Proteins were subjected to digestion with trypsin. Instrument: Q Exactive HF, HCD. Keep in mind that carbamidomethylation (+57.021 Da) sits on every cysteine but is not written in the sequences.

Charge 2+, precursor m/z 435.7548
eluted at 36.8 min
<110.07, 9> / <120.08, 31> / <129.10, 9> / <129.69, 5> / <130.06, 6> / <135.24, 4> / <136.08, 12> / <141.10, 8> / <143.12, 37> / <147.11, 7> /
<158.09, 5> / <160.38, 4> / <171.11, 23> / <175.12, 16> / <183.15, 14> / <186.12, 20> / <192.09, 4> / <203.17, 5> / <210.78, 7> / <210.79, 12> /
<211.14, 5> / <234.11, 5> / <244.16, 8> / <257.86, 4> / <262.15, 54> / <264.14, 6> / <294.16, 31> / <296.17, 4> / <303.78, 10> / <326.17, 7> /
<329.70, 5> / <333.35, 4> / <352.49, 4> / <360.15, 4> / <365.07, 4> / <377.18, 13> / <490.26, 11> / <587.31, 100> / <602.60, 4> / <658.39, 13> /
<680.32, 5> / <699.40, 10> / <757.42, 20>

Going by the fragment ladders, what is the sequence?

Charge 2+ and m/z 435.7548 put the neutral mass of the precursor at 869.495 Da.

y ions, from the C-terminus, starting at water plus a proton (19.018):
y1 175.12: +156.10 = R
y2 262.15: +87.03 = S
y3 377.18: +115.03 = D
y4 490.26: +113.08 = L/I
y5 587.31: +97.05 = P
y7 757.42: +170.11 = possibly A + V, or G + L/I
Between the last y ion and the whole peptide (MH+): 113.08 = L/I

Together the steps give L(170.11 Da)PLDSR, with each open stretch written as its mass. L is written for L/I.

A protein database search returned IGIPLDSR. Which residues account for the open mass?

GI weighs 170.106, for the gap of 170.11.
Whole peptide: calculated 869.497 Da, measured 869.495.

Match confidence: confident
Ion assignments: [(587.31, "y5"), (262.15, "y2"), (143.12, "a2"), (294.16, "y5^2"), (171.11, "b2"), (757.42, "y7"), (175.12, "y1"), (183.15, "IP-CO internal"), (377.18, "y3"), (490.26, "y4"), (326.17, "PLD internal"), (211.14, "IP internal"), (158.09, "y1-NH3"), (360.15, "y3-NH3")]